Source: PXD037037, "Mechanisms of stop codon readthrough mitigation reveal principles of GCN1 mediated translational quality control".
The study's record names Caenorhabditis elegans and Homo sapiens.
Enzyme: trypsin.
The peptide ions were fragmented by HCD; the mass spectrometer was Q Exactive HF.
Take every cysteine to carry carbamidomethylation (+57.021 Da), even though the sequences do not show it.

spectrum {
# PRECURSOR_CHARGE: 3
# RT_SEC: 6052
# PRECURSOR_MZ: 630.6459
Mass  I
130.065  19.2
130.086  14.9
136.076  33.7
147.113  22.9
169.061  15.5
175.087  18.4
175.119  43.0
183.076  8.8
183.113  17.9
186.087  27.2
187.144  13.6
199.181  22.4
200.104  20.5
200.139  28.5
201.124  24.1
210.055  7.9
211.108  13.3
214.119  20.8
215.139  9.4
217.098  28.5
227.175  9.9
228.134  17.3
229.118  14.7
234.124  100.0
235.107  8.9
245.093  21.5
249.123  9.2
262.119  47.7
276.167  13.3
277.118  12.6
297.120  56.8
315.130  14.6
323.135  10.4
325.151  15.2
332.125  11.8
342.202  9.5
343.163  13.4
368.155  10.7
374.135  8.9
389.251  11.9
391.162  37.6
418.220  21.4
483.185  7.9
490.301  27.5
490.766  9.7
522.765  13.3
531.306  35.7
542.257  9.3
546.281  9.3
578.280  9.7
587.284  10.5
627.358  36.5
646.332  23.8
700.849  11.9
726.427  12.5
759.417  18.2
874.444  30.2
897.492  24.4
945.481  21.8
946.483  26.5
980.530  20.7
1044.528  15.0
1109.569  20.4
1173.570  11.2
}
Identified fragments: 175.119 y1 | 276.167 y2 | 389.251 y3 | 490.301 y4 | 627.358 y5 | 726.427 y6 | 897.492 y8 | 1044.528 y9 | 522.765 y9²⁺ | 1173.570 y10 | 587.284 y10²⁺ | 700.849 y12²⁺ | 262.119 b2 | 391.162 b3 | 980.530 y9-CH4SO | 490.766 y9-CH4SO²⁺ | 1109.569 y10-CH4SO | 578.280 y10-H2O²⁺ | 245.093 b2-NH3 | 374.135 b3-NH3 | 234.124 a2 | 325.151 internal-EVN-H2O | 343.163 internal-EVN
Peptide call: NFEVNLEM(ox)GNVHTLTR
Confidence: 99%
Lower-ranked matches: nothing close
Modified residues: oxidation on M8
Precursor error: +3.0 ppm
Share of listed intensity explained: 41%
Bonds covered: 12 of 15
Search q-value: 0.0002
Order taken from the database: N1-F2, N5-L6, G9-N10